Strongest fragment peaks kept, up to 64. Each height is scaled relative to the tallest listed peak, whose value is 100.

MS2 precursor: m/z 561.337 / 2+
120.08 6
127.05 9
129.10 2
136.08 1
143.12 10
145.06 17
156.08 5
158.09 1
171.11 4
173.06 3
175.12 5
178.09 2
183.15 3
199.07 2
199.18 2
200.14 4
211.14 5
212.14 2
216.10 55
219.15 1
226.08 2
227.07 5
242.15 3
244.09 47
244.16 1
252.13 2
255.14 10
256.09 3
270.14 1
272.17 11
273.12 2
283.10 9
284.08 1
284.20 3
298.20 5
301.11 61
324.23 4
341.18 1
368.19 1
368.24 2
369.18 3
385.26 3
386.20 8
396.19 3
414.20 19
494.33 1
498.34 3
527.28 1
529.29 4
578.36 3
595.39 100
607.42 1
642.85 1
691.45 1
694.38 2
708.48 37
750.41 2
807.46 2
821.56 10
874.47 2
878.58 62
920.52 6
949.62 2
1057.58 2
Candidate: D(+57.02)AGLLPLLPR (confidence 70%); else (+57.02)-DAGLLPLLPR (confidence 20%)
Assigned peaks (best match):
y(1): 175.12
y(2): 272.17
y(3): 385.26
y(4): 498.34
y(5): 595.39
y(5) 2+: 298.20
y(6): 708.48
y(7): 821.56
y(8): 878.58
y(9): 949.62
b(2): 244.09
b(3): 301.11
b(4): 414.20
b(5): 527.28
y(1)-NH3: 158.09
y(2)-NH3: 255.14
y(5)-NH3: 578.36
y(6)-NH3: 691.45
b(2)-H2O: 226.08
b(3)-H2O: 283.10
b(4)-H2O: 396.19
a(1): 145.06
a(2): 216.10
a(3): 273.12
a(4): 386.20
GL-CO internal: 143.12
GL internal: 171.11
LP-CO internal: 183.15
LP internal: 211.14
AGL internal: 242.15
GLL internal: 284.20
LLP internal: 324.23

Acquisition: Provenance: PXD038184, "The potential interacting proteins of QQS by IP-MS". Material from Arabidopsis thaliana was analysed. The study looks for proteins that interact with QQS during Arabidopsis pollen development. Anther proteins from wild type and from plants overexpressing tagged QQS (35S:QQS-Flag or 35S:QQS-GFP) at flower stages 12-15 were immunoprecipitated with anti-Flag or GFP-Trap beads and analysed by mass spectrometry. Proteolytic enzyme: trypsin. MS instrument: LTQ | fragmentation: HCD.